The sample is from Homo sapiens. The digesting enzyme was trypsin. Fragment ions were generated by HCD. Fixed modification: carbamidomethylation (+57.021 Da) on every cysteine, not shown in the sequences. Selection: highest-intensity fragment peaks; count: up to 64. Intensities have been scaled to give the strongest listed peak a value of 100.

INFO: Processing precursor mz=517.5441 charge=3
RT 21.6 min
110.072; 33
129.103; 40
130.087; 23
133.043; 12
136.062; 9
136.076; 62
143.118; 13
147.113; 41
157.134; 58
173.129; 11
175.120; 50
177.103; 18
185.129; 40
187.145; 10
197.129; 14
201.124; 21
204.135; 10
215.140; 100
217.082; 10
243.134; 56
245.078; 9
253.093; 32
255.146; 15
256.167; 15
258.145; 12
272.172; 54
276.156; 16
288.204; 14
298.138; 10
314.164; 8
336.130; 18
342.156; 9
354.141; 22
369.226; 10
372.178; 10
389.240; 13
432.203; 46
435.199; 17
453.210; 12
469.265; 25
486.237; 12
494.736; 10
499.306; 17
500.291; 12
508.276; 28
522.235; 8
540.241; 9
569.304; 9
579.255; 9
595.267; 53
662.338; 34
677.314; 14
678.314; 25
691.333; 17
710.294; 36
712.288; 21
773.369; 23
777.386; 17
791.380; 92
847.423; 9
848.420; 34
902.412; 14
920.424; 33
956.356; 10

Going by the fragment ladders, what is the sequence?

The precursor ion (m/z 517.5441, charge 3+) has a neutral mass of 1549.610 Da.

From a start of water plus a proton (19.018), the y ions read from the C-terminal end:
y1 175.120: +156.102 = R
y2 272.172: +97.052 = P
y3 432.203: +160.031 = C(+57.02)
y4 595.267: +163.064 = Y
y5 710.294: +115.027 = D
Spacing between the final y ion and MH+: 840.32 = a stretch that the mass alone does not identify

b ladder, read from the N-terminal end, beginning with a proton (1.007):
b2 253.093: +252.086 = possibly D + H (order not shown)
b3 354.141: +101.048 = T
b4 453.210: +99.069 = V
b5 540.241: +87.031 = S
b7 712.288: +172.047 = possibly D + G (order not shown)
b9 956.356: +244.068 = possibly D + E (order not shown)

Given the precursor mass, the b ion at 712.288 and the y ion at 710.294 break bonds that are 129.04 apart: E

The steps fix [gap 252.086]TVS[gap 172.047]EDYCPR, where a mass stands for residues that they leave open.

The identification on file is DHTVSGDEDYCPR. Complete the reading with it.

DH weighs 252.086, for the gap of 252.086.
GD weighs 172.048, for the gap of 172.047.
The whole peptide comes to 1549.610 Da, against 1549.610 measured.

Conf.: firm
Identified fragments: imm H at 110.07, imm C(cam) at 133.04, imm Y at 136.08, y(1) at 175.12, b(2) at 253.09, y(2)-NH3 at 255.15, y(2) at 272.17, y(4)++ at 298.14, b(3)-H2O at 336.13, b(3) at 354.14, y(3) at 432.20, b(4)-H2O at 435.20, b(4) at 453.21, b(5)-H2O at 522.24, b(5) at 540.24, b(6)-H2O at 579.26, y(4) at 595.27, y(5) at 710.29, b(7) at 712.29, b(9) at 956.36